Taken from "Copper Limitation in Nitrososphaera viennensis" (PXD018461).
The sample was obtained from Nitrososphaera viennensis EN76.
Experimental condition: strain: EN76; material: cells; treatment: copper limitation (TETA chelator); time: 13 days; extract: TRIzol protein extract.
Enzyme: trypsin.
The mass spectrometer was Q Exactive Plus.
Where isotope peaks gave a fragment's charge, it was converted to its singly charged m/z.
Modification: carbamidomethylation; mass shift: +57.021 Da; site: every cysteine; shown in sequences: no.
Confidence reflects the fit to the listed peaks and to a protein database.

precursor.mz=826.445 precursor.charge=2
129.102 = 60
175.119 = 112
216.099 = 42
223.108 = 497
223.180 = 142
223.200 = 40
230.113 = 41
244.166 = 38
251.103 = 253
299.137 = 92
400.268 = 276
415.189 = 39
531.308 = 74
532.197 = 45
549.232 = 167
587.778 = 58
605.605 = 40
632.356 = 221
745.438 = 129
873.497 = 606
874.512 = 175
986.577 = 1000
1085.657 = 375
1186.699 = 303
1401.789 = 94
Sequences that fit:
  SYSQTVIQITMPKR (prob. 0.99)
Molecular formula: C72H122N20O22S | Matched intensity: 85% | Bond coverage: 10 of 13 | Observed mass: 1650.875 Da
Peak identities:
| m/z | ion |
|---|---|
| 175.119 | y1 |
| 400.268 | y3 |
| 531.308 | y4 |
| 632.356 | y5 |
| 745.438 | y6 |
| 873.497 | y7 |
| 986.577 | y8 |
| 1085.657 | y9 |
| 1186.699 | y10 |
| 1401.789 | y12 |
| 251.103 | b2 |
| 549.232 | b5-H2O |
| 223.108 | a2 |
| 216.099 | internal-SQ |
| 230.113 | internal-QT |